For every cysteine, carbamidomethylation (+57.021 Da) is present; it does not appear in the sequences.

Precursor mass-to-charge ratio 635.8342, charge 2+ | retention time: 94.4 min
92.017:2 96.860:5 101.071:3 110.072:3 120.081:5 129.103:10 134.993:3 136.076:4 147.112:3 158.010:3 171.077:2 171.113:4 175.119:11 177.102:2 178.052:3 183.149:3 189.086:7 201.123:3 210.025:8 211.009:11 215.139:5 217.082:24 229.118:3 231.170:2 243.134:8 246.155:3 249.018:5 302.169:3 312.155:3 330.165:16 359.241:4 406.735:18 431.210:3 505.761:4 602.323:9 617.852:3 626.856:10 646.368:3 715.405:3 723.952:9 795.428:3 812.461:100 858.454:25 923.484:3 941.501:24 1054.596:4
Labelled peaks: y1 +R (175.119), y2 +A (246.155), y3 +L (359.241), y5 +QD (602.323), y6 +L (715.405), y7 +P (812.461), y7++ (406.735), y8 +E (941.501), y9 +I (1054.596), b2 +TD (217.082), b3 +I (330.165), y7-NH3 (795.428), y8-H2O (923.484), b3-H2O (312.155), a2 (189.086), a3 (302.169), int DI-CO (201.123), int IE-CO (215.139), int DI (229.118), int IE (243.134), imm. Q (101.071)
Best match: TDIEPLQDLAR (confidence 99%)
Calculated monoisotopic mass: 1269.6565 Da; Error: -2.1 ppm; Matched intensity: 65%; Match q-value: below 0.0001; Measured neutral mass: 1269.654 Da; Residues whose order the peaks leave open: T1-D2, Q7-D8

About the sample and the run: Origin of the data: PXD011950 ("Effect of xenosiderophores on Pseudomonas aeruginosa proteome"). This one is from Pseudomonas aeruginosa PAO1. Sample details: strain: PAO1; material: cell lysate; medium: iron-starvation medium. The digest was prepared with trypsin. Tandem mass spectra were obtained on Q Exactive.